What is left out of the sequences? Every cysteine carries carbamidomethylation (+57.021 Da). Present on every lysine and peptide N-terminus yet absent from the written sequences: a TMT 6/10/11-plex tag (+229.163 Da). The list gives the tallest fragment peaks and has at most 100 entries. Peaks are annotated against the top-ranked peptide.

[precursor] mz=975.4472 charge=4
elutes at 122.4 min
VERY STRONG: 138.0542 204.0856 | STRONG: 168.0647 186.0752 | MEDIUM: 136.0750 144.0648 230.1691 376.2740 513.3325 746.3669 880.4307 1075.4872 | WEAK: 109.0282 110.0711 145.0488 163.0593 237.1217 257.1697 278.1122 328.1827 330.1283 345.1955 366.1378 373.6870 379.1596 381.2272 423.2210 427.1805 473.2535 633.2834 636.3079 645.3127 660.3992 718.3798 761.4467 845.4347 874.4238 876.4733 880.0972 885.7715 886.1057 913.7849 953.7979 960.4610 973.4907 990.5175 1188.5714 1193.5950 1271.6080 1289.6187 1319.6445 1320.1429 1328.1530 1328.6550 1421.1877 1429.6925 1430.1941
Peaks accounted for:
* 138.0542 = HexNAc fragment oxonium
* 204.0856 = HexNAc oxonium
* 168.0647 = HexNAc-2H2O oxonium
* 186.0752 = HexNAc-H2O oxonium
* 144.0648 = HexNAc fragment oxonium
* 376.2740 = y(1)
* 513.3325 = y(2)
* 1075.4872 = b(7)
* 136.0750 = Y immonium
* 746.3669 = b(4)
* 230.1691 = tag ion
* 633.2834 = b(3)
* 845.4347 = b(5)
* 1430.1941 = Y1++ M+1
* 960.4610 = b(6)
* 886.1057 = Y0+++ M+1
* 761.4467 = y(4)
* 1328.6550 = Y0++ M+1
* 366.1378 = HexHexNAc oxonium
* 345.1955 = b(1)
* 257.1697 = y(2)++
* 660.3992 = y(3)
* 1188.5714 = b(8)
* 110.0711 = H immonium
* 876.4733 = y(5)
* 330.1283 = internal VDD
* 473.2535 = b(2)
* 1289.6187 = b(9)
* 990.5175 = y(6)
* 1328.1530 = Y0++
* 1271.6080 = b(9)-H2O
* 885.7715 = Y0+++
* 1429.6925 = Y1++
* 278.1122 = internal YN
* 379.1596 = internal TYN
* 381.2272 = y(4)++
* 328.1827 = internal IVD
* 973.4907 = y(6)-NH3
Suggested sequence: DQCIVDDITYNVNDTFHK, glycosylated (about 1241 Da of glycan, composition uncertain), taking the precursor as the M+2 isotope peak (90%)
Neutral mass: 3897.760 Da

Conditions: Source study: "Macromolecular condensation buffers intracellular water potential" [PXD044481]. Taxonomy: Mus musculus. Conditions of this sample: material: primary lung fibroblasts; tmt channels: control, hypoosmotic, hyperosmotic, low temperature, high temperature (duplicates) mixed in one run. Protein digestion was performed with trypsin. Instrument = Q Exactive; fragmentation = HCD.